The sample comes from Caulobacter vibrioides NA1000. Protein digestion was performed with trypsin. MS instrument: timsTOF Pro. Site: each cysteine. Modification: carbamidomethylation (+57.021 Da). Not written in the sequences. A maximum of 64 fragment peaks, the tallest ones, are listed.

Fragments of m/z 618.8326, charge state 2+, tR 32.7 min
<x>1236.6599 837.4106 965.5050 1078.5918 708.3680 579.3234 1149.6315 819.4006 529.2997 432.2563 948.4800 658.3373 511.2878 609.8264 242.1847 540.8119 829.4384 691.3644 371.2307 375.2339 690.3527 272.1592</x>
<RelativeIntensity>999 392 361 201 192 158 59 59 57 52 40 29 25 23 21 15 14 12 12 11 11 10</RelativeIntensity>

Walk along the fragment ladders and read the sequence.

The precursor has m/z 618.8326 and charge 2+, which gives a neutral mass of 1235.651 Da.

Beginning at water plus a proton (19.018), read the y ions from the C-terminus:
y? 375.2339: +356.2161 = residues not identified by this step
y? 432.2563: +57.0224 = G
y? 579.3234: +147.0671 = F
y? 708.3680: +129.0446 = E
y? 837.4106: +129.0426 = E
y? 965.5050: +128.0944 = K
y? 1078.5918: +113.0868 = L/I
y? 1149.6315: +71.0397 = A
The gap from the last y ion to the whole peptide (MH+) is 87.03, which corresponds to S

Beginning at a proton (1.007), read the b ions from the N-terminus:
b? 272.1592: +271.1519 = residues not identified by this step
b? 529.2997: +257.1405 = a gap (could be E + K, or R + T, in either order)
b? 658.3373: +129.0376 = E

Sequence with mass gaps: SALKEEFG[356.2161 Da]. Each L may be isoleucine.

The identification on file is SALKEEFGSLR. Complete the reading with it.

356.2161 = SLR (calculated 356.217)
Its calculated mass is 1235.651 Da, and the precursor gives 1235.651.

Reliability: 99%
Annotated peaks:
- p, 1236.6599
- y7, 837.4106
- y8, 965.5050
- y9, 1078.5918
- y6, 708.3680
- y5, 579.3234
- y10, 1149.6315
- y7-H2O, 819.4006
- b5, 529.2997
- y4, 432.2563
- y8-NH3, 948.4800
- b6, 658.3373
- b5-H2O, 511.2878
- p-H2O++, 609.8264
- internal LK, 242.1847
- internal LKE, 371.2307
- y3, 375.2339
- y6-H2O, 690.3527
- b3, 272.1592